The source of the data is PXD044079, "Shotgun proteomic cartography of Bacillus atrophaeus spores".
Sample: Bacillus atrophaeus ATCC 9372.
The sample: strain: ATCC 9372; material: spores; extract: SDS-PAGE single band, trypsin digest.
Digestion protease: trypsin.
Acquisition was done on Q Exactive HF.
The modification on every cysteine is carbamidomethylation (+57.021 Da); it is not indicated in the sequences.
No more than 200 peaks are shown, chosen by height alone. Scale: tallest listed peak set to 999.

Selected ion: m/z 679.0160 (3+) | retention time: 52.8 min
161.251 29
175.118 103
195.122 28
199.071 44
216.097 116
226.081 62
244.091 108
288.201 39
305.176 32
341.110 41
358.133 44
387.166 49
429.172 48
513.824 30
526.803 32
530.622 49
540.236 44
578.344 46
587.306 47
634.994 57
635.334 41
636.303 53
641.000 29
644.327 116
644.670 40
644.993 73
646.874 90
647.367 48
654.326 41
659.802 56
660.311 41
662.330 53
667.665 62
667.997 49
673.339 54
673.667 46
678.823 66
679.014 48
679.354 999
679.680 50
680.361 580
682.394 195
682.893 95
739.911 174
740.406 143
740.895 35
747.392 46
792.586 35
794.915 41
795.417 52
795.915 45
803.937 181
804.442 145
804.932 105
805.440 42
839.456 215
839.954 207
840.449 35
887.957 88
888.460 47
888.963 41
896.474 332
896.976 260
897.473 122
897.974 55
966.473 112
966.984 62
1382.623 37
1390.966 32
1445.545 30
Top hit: NENAQDAHEAIRPTSILR [very strong]
Mods: none | Elemental formula: C84H139N29O30 | Calculated mass: 2034.0243 Da | Intensity explained: 50% | Cleavages seen: 11 of 17 | Source protein: DNA topoisomerase 1 (topA, A0ABM5LW71) | Measured neutral mass: 2034.026 Da
Fragment ions:
| m/z | ion |
|---|---|
| 175.118 | y1 |
| 216.097 | a2 |
| 226.081 | b2-H2O |
| 244.091 | b2 |
| 288.201 | y2 |
| 341.110 | b3-NH3 |
| 358.133 | b3 |
| 429.172 | b4 |
| 513.824 | y9^2 |
| 578.344 | y10^2 |
| 641.000 | y17^3 |
| 646.874 | y11^2 |
| 673.339 | precursor-NH3^3 |
| 673.667 | precursor-NH3^3 13C |
| 679.014 | precursor^3 |
| 682.394 | y12^2 |
| 682.893 | y12^2 13C |
| 739.911 | y13^2 |
| 740.406 | y13^2 13C |
| 795.417 | y14-NH3^2 |
| 795.915 | y14-NH3^2 13C |
| 803.937 | y14^2 |
| 804.442 | y14^2 13C |
| 839.456 | y15^2 |
| 839.954 | y15^2 13C |
| 840.449 | y15^2 13C2 |
| 887.957 | y16-NH3^2 |
| 888.460 | y16-NH3^2 13C |
| 888.963 | y16-NH3^2 13C2 |
| 896.474 | y16^2 |
| 896.976 | y16^2 13C |
| 897.473 | y16^2 13C2 |
| 897.974 | y16^2 13C3 |